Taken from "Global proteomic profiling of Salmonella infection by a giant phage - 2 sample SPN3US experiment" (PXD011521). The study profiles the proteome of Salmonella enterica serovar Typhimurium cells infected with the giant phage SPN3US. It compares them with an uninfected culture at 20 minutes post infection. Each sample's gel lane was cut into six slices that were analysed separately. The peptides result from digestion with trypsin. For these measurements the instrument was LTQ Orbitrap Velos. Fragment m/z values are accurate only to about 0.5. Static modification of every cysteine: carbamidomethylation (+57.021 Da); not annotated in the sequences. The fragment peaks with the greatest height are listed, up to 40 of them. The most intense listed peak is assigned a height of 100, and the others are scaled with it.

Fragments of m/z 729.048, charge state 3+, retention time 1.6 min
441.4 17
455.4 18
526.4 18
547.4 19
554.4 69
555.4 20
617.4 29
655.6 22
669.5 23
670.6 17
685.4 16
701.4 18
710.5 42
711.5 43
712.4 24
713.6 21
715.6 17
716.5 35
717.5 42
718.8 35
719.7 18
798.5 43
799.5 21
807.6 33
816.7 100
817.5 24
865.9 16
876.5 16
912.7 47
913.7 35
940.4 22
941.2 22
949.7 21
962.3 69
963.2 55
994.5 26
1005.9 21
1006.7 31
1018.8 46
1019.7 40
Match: IEIVVPDDIVDTCVDTIIR (90%)
Formula: C95H161N23O33S | Calculated monoisotopic mass: 2184.1348 Da | Matched intensity: 36% | Backbone bonds with an ion: 9 of 18 | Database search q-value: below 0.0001 | Measured neutral mass: 2184.122 Da
Explained peaks: b4 at 455.4 | a5 at 526.4 | b5 at 554.4 | b5 isotope at 555.4 | y5 at 617.4 | b12²⁺ at 655.6 | y12²⁺ at 710.5 | y6 at 716.5 | y14²⁺ at 816.7 | y15²⁺ at 865.9 | y7 at 876.5 | b17²⁺ at 949.7 | b9 at 994.5 | b18²⁺ at 1005.9